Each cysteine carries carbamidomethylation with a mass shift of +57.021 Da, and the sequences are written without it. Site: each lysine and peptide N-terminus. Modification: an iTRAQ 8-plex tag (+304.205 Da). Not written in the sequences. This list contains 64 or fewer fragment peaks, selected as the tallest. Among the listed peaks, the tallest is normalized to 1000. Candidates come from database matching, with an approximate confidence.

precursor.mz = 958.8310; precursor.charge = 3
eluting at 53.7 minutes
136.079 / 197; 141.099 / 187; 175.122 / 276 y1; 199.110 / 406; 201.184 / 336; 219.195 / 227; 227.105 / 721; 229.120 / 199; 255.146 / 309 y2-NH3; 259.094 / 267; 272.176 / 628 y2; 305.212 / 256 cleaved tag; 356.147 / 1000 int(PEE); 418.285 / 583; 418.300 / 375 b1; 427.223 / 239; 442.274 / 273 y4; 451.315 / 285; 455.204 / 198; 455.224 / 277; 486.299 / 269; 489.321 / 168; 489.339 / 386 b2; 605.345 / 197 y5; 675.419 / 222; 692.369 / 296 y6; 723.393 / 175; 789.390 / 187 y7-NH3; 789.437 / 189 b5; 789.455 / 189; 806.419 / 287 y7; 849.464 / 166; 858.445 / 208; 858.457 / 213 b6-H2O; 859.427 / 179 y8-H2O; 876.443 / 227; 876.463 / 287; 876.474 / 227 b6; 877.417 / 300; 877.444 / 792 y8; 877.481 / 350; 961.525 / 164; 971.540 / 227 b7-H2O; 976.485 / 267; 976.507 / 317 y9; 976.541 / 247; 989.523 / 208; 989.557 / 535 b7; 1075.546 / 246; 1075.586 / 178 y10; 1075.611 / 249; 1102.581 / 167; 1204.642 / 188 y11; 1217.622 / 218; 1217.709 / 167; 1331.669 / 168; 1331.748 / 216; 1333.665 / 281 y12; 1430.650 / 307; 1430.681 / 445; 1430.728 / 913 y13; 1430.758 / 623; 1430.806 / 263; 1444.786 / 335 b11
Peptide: LAGENSIIDNLPEEVVANSYGLPR
Confidence in the match: 99%
Modifications: only the fixed ones
Calculated mass: 2873.5078 Da
Bonds covered: 17 of 23
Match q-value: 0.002
Observed mass: 2873.471 Da
Peptide ends: one end was not made by the enzyme

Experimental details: The biological source of the sample is Arachis hypogaea. Recorded for this sample: run type: fraction series; material: shell; extract: high-pH reversed-phase peptide fraction; itraq channels: mixed treatment conditions. Digestion was done with trypsin. Data acquired on TripleTOF 5600.